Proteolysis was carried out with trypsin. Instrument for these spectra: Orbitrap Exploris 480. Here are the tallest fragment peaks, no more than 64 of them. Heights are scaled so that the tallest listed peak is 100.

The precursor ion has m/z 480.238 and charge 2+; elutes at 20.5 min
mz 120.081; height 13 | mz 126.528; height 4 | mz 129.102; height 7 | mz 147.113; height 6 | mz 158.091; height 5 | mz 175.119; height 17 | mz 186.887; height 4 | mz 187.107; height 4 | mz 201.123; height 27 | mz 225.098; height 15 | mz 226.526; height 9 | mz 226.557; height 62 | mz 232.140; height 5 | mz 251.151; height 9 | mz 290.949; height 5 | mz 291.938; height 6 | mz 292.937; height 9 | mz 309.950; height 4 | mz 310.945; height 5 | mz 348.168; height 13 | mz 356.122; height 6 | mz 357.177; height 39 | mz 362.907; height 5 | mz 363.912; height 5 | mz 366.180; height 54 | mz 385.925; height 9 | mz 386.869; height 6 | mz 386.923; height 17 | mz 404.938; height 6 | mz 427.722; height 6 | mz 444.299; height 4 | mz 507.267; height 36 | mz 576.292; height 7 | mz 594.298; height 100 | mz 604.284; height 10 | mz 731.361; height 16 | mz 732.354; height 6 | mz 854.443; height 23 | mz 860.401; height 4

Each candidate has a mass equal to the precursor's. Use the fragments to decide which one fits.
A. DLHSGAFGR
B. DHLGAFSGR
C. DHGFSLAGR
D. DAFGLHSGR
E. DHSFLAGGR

A

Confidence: almost certain, 99%
What each peak is: 120.081 (imm F), 158.091 (y1-NH3+), 175.119 (y1+), 201.123 (a2+), 225.098 (HS internal), 232.140 (y2+), 251.151 (LH internal), 348.168 (b3-H2O+), 357.177 (y7-H2O++), 366.180 (b3+), 507.267 (y5+), 576.292 (y6-H2O+), 594.298 (y6+), 731.361 (y7+)